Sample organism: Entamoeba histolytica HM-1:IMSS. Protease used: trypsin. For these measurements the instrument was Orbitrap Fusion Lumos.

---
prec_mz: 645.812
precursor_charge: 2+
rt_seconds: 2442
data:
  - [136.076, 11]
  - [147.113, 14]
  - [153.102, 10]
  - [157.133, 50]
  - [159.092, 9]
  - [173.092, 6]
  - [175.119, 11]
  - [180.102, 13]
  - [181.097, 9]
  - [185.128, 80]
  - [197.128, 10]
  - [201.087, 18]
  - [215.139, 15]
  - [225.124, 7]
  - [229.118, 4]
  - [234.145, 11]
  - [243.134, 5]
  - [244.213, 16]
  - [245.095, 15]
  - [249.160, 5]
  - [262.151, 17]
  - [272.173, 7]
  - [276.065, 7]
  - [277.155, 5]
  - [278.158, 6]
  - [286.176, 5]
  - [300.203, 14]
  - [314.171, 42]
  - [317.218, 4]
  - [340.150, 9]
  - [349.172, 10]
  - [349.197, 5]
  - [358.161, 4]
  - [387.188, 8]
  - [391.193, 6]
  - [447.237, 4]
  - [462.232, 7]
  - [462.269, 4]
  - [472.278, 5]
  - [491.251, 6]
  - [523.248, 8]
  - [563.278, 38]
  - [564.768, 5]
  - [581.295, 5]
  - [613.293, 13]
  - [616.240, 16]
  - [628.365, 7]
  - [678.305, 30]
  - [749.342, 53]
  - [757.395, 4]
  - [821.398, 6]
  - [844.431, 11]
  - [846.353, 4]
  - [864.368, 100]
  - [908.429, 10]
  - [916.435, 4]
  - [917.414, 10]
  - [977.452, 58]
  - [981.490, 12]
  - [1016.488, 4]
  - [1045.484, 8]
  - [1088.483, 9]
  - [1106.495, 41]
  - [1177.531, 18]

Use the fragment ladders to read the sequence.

For precursor m/z 645.812 and charge 2+: neutral mass 1289.609 Da.

From a start of water plus a proton (19.018), the y ions read from the C-terminal end:
y1 175.119: +156.101 = R
y2 262.151: +87.032 = S
y3 391.193: +129.042 = E
y4 462.232: +71.039 = A
y5 563.278: +101.046 = T
y6 678.305: +115.027 = D
y7 749.342: +71.037 = A
y8 864.368: +115.026 = D
y9 977.452: +113.084 = L/I
y10 1106.495: +129.043 = E
y11 1177.531: +71.036 = A
The gap from the last y ion to the whole peptide (MH+) is 113.09, which corresponds to L/I

Starting from a proton (1.007), the b series reads from the N-terminus:
b2 185.128: +184.121 = a gap that may be A + L/I (this step gives no order)
b3 314.171: +129.043 = E

Match: LAELDADTAESR, calculated mass 1289.610 Da. Telling L from I takes more than these masses.

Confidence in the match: 0.99
Peak labels: a2 (157.13); int(TA) (173.09); y1 (175.12); b2 (185.13); int(AE) (201.09); int(EL-CO) (215.14); int(EL-H2O) (225.12); int(LD) (229.12); int(EL) (243.13); y2 (262.15); a3 (286.18); b3 (314.17); int(ELD-H2O) (340.15); int(ELD) (358.16); y3 (391.19); y4 (462.23); y5 (563.28); y6 (678.31); y7 (749.34); y8-H2O (846.35); y8 (864.37); y9 (977.45); y10-H2O (1088.48); y10 (1106.50); y11 (1177.53)